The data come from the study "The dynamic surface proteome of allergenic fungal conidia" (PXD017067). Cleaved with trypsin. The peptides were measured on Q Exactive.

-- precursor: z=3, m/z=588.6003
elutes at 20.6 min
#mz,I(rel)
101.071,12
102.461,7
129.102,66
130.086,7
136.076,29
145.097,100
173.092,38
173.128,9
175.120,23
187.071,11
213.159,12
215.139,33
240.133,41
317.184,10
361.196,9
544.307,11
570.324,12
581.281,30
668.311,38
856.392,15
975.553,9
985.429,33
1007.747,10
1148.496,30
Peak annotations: 175.120 = y1+ +R, 361.196 = y2+ +W, 581.281 = y4+ +GY, 668.311 = y5+ +S, 856.392 = y7+ +ST, 985.429 = y8+ +E, 1148.496 = y9+ +Y, 173.092 = b2+ +TA, 145.097 = a2+, 187.071 = internal AD, 136.076 = imm. Y
Rank 1: TADAEKYESTSGYWR
Posterior probability: 99%
Modified residues: none
Chemical formula: C77H110N20O28
Mass error: -0.4 ppm
Matched intensity: 60%
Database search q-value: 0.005
Protein match: Alpha-1,2-mannosidase family protein, putative (AFUA_1G10790, Q4WT26)
Position in protein: 515-529
Residues the ladder does not order: T1-A2, D3-K6, S9-T10, G12-Y13